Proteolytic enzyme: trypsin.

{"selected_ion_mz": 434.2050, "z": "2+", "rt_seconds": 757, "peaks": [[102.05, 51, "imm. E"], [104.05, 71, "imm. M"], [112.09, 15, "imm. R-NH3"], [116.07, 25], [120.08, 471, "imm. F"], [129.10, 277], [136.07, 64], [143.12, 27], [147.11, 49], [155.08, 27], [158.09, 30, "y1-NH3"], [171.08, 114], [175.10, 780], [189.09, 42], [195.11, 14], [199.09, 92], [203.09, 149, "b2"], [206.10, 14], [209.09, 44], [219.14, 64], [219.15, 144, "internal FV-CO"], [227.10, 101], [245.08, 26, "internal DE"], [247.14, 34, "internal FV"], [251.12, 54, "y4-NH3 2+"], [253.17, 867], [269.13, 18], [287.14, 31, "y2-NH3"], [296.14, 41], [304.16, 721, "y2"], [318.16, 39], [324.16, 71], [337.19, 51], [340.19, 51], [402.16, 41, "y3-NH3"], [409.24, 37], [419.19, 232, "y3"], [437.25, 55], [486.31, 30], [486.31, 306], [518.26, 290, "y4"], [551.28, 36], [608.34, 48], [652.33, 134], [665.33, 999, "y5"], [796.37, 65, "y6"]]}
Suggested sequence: AMFVDER - confident, 99%
Chemical formula: C37H58N10O12S | Calculated monoisotopic mass: 866.3956 Da | Backbone bonds with an ion: 5 of 6 | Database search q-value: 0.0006 | Cleavage: one end was not made by the enzyme